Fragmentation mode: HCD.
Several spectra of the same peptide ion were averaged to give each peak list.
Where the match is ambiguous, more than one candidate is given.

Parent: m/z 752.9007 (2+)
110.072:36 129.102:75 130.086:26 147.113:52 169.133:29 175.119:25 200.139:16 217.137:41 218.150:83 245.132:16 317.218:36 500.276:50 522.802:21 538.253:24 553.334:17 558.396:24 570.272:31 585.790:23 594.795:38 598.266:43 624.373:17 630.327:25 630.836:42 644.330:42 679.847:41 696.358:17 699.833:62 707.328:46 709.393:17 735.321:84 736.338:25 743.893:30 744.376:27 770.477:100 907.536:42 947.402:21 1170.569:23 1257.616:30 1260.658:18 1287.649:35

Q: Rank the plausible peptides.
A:
1) LMSEHHPDKLVAK (near certain)

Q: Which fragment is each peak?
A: 770.477 [y7]; 735.321 [b6]; 218.150 [y2]; 129.102 [y1-18]; 147.113 [y1]; 707.328 [a6]; 598.266 [b5]; 907.536 [y8]; 630.836 [y11^2]; 644.330 [b11^2]; 679.847 [b12^2]; 217.137 [a2]; 594.795 [b10^2]; 317.218 [y3]; 110.072 [immonium H]; 1287.649 [b11]; 570.272 [a5]; 743.893 [p-18^2]; 130.086 [y1-17]; 538.253 [b9^2]; 558.396 [y5]; 585.790 [b10-18^2]; 1170.569 [b10-18]; 522.802 [y9^2]; 947.402 [b8]; 1260.658 [y11]; 624.373 [int. PDKLVA]; 696.358 [y12^2]; 553.334 [int. PDKLV]; 200.139 [y2-18]; 245.132 [b2]

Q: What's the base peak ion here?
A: The peak at m/z 770.477 is the ion y7, which here means the last 7 residues (PDKLVAK), charge 1+.

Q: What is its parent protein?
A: Co-chaperone protein DjlA (djlA, P31680), residues 228 to 240.

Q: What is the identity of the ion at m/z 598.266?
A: That peak, m/z 598.266, is b5: the first 5 residues (LMSEH), charge 1+.

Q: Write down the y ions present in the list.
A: y1, y2, y3, y5, y7, y8, y9, y11 and y12.